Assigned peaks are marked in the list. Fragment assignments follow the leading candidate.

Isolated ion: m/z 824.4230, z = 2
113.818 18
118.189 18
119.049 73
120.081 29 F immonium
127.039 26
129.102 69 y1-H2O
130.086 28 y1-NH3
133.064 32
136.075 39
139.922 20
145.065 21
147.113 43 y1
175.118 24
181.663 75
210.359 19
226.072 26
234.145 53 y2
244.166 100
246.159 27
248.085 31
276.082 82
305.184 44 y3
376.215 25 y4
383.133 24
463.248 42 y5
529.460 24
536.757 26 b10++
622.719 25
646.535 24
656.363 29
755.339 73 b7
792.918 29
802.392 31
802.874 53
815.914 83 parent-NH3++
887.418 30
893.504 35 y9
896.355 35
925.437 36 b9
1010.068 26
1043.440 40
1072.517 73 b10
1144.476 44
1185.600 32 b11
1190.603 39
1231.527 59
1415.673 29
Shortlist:
#1 AERGEPDLGFISAASK (near certain)
Modifications: none; Monoisotopic mass: 1646.8264 Da; Mass error: +3.1 ppm; Share of listed intensity explained: 37%; Backbone bonds with an ion: 8 of 15; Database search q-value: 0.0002; Protein match: Probable acyl-CoA dehydrogenase FadE25 (fadE25, P9WQG1); Position in protein: 315-330; Taxon: Mycobacterium tuberculosis; Residues whose order the peaks leave open: A1-D7, L8-G9

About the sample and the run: Taxonomy: Mycobacterium tuberculosis H37Rv. Peptides were produced with trypsin as the protease. Note that the instrument was Orbitrap Eclipse.